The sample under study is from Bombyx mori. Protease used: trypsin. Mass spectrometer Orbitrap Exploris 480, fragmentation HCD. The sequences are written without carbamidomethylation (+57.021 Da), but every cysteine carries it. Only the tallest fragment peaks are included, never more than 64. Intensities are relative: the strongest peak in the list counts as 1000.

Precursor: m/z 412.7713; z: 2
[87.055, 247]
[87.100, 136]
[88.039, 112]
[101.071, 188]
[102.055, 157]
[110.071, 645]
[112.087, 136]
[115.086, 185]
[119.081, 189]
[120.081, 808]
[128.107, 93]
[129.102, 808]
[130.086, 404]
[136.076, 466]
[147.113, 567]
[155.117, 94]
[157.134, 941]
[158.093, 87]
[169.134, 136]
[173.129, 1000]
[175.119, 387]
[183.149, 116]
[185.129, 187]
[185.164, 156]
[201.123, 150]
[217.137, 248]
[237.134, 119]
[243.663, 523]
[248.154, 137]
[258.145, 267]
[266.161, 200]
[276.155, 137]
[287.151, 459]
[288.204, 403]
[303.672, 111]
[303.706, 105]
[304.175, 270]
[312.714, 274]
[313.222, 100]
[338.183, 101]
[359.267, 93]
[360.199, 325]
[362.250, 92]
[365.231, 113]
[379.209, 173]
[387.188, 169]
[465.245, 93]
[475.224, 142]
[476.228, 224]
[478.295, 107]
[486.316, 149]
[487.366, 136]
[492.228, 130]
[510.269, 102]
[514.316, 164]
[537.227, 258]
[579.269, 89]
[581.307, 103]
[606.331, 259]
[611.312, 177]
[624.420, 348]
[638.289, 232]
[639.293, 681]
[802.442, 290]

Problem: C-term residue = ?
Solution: K, that is, lysine.

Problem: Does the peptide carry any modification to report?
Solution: No modification to report.

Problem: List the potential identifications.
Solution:
1. TVHKVLK - fairly high

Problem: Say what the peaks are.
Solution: imm. H 110.071, y1-H2O 129.102, y1-NH3 130.086, y1 147.113, a2 173.129, b2 201.123, y5(2+) 312.714, b3 338.183, y3 359.267, y6(2+) 362.250, VHK internal 365.231, y4 487.366, y5 624.420

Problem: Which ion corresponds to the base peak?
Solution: Ion: a2. m/z: 173.129. Corresponds to the first 2 residues (TV), charge 1+, minus CO.

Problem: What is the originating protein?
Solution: Vitellogenin (VG, Q27309), residues 375 to 381; it is shared, with other genes numbering 1.

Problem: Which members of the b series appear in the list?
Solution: b2 and b3.

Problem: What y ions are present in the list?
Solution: y1, y3, y4, y5 and y6.